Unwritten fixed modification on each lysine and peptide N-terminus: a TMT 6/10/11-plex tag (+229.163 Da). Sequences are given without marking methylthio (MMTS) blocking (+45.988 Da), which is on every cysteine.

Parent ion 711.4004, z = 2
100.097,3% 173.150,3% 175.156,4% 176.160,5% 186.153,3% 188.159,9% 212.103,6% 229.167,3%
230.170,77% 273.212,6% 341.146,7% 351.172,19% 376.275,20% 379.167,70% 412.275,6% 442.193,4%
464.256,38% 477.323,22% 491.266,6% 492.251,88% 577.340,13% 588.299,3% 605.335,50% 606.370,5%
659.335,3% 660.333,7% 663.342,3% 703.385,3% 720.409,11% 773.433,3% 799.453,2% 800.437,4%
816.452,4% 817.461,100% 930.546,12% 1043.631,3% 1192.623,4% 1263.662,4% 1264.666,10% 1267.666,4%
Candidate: CIIPNETK 0.50; alternatively CLIPNETK 0.50
Observed mass: 1420.786 Da
Ion assignments, taking the likeliest candidate: 212.103 is int(PN), 230.170 is intact tag, 341.146 is int(PNE), 351.172 is a1, 376.275 is y1, 379.167 is b1, 442.193 is int(PNET), 464.256 is a2, 477.323 is y2, 492.251 is b2, 577.340 is a3, 605.335 is b3, 606.370 is y3, 703.385 is y4-NH3, 720.409 is y4, 799.453 is y5-H2O, 800.437 is y5-NH3, 817.461 is y5, 930.546 is y6, 1043.631 is y7

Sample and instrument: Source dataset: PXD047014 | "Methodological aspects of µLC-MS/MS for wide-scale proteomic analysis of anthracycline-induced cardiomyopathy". The sample was prepared from Oryctolagus cuniculus. Sample conditions: strain: New Zealand White; material: left ventricular myocardium; tmt channels: daunorubicin-treated and saline control, 3 animals each. The digest was prepared with trypsin. Data were collected with HCD fragmentation on Q Exactive.